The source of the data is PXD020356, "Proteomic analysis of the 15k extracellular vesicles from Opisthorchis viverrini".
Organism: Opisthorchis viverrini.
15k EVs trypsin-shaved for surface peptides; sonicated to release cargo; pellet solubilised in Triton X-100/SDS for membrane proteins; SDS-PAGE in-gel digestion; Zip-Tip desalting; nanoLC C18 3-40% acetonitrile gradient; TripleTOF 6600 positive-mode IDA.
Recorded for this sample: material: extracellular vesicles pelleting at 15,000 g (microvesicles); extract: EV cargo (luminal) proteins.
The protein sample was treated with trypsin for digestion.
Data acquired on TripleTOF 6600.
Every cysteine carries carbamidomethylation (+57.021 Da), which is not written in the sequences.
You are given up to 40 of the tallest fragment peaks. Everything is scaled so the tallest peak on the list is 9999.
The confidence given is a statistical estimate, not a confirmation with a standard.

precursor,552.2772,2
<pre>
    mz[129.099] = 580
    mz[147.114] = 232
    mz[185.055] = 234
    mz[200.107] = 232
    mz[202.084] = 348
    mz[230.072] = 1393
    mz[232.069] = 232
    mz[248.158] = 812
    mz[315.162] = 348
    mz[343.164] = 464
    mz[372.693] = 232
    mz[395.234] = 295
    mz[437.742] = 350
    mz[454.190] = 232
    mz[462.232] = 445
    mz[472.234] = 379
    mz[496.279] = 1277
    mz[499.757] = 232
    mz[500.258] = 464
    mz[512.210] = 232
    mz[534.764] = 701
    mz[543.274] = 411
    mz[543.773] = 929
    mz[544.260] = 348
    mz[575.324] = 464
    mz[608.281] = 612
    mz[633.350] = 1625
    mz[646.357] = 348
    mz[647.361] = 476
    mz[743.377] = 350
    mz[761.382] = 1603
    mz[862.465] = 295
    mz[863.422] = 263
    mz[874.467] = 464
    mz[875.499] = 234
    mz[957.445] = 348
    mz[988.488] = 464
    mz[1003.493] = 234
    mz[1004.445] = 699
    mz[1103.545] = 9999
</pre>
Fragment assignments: 147.114 -> y1 +K, 248.158 -> y2 +T, 395.234 -> y3 +F, 496.279 -> y4 +T, 761.382 -> y6 +QH, 874.467 -> y7 +I, 437.742 -> y7 2+, 343.164 -> b3 +DNI, 608.281 -> b5 +QH, 957.445 -> b8 +TFT, 743.377 -> y6-H2O, 372.693 -> y6-NH3 2+, 454.190 -> b4-NH3, 202.084 -> a2, 315.162 -> a3, 543.274 -> precursor-H2O 2+, 543.773 -> precursor-NH3 2+, 1103.545 -> precursor
Match: DNIQHTFTK
Chance of being right: 99%
Modifications: none; Calculated monoisotopic mass: 1102.5407 Da; Intensity explained: 65%; Cleavages seen: 6 of 8; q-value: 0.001; Protein: GDP dissociation inhibitor (X801_06348, A0A1S8WTQ2); Residues: 171-179; Organism: Opisthorchis viverrini